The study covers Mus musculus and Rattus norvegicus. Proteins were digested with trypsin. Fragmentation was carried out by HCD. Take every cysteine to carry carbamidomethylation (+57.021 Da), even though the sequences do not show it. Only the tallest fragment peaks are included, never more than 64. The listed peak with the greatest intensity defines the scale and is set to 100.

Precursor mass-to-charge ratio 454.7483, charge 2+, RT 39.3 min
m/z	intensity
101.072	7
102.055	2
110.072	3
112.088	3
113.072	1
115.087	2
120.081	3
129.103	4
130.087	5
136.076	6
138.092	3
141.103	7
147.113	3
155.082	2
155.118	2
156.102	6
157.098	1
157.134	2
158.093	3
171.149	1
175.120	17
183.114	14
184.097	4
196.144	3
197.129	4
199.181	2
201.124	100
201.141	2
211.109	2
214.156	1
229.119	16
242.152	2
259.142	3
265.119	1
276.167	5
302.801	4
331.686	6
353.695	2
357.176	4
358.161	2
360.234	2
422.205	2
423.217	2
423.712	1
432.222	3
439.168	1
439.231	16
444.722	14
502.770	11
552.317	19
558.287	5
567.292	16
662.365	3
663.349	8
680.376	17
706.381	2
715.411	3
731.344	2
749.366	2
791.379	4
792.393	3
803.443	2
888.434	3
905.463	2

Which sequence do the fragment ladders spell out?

From precursor m/z 454.7483 and charge 2+, the neutral mass comes to 907.482 Da.

The y-ion series, read from the C-terminus, with a start of 19.018 (water plus a proton):
y1 175.120: +156.102 = R
y2 276.167: +101.047 = T
y3 439.231: +163.064 = Y
y4 552.317: +113.086 = L/I
y5 680.376: +128.059 = Q
Mass difference, last y ion to MH+: 228.11 = a mass that would fit D + L/I, or E + V

From a start of one proton (1.007), the b ions read from the N-terminal end:
b2 229.119: +228.112 = a mass that would fit D + L/I, or E + V, or M + P
b3 357.176: +128.057 = Q

From these steps alone: <gap 228.112>QLYTR. L stands for leucine or isoleucine, which have the same mass.

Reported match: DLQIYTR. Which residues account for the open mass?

DL weighs 228.111, for the gap of 228.112.
Peptide mass: 907.476 Da (calculated).

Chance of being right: 0.99
Annotated peaks: 101.07 immonium Q, 112.09 immonium R-NH3, 136.08 immonium Y, 158.09 y_1-NH3, 175.12 y_1, 201.12 a_2, 211.11 b_2-H2O, 214.16 internal LQ-CO, 229.12 b_2, 242.15 internal LQ, 259.14 y_2-NH3, 265.12 internal YT, 276.17 y_2, 331.69 y_5-H2O++, 357.18 b_3, 422.21 y_3-NH3, 439.23 y_3, 552.32 y_4, 662.37 y_5-H2O, 663.35 y_5-NH3, 680.38 y_5